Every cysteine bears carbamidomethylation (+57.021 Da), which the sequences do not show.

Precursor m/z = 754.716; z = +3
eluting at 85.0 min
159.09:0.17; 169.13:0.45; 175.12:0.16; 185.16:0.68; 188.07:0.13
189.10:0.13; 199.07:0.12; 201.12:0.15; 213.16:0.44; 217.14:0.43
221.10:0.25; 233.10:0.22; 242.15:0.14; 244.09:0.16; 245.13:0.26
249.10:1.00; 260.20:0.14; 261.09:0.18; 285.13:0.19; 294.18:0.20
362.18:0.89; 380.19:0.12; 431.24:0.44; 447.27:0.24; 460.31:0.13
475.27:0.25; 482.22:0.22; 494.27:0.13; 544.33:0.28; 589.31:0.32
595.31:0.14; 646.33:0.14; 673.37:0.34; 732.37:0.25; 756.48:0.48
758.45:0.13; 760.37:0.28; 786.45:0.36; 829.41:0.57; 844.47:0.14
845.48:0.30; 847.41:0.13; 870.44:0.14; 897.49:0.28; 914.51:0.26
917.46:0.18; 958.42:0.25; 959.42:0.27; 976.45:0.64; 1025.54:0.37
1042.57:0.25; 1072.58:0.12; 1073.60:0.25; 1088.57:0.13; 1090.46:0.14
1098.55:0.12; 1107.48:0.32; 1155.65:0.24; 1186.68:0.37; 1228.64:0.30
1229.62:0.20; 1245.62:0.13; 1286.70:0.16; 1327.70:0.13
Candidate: (-17.03)-QHLINGNSEMLQQIELHFK
How sure: very high
Next best: -
Molecular formula: C100H156N28O30S
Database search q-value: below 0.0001
Interpreted peaks: 294.18 y2, 431.24 y3, 544.33 y4, 673.37 y5, 786.45 y6, 914.51 y7, 1042.57 y8, 1155.65 y9, 1286.70 y10, 249.10 b2, 362.18 b3, 475.27 b4, 589.31 b5, 646.33 b6, 760.37 b7, 847.41 b8, 976.45 b9, 1107.48 b10, 897.49 y7-NH3, 1025.54 y8-NH3, 959.42 b9-NH3, 1090.46 b10-NH3, 221.10 a2, 217.14 internal ML-CO, 233.10 internal EM-CO, 242.15 internal LQ, 245.13 internal ML, 261.09 internal EM, 285.13 internal HF, 380.19 internal ELH

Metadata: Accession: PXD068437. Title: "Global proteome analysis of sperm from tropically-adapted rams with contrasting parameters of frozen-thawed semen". Sample organism: Ovis aries. Sample details: strain: hair sheep. For digestion, trypsin was used. These spectra were measured on Q Exactive Plus.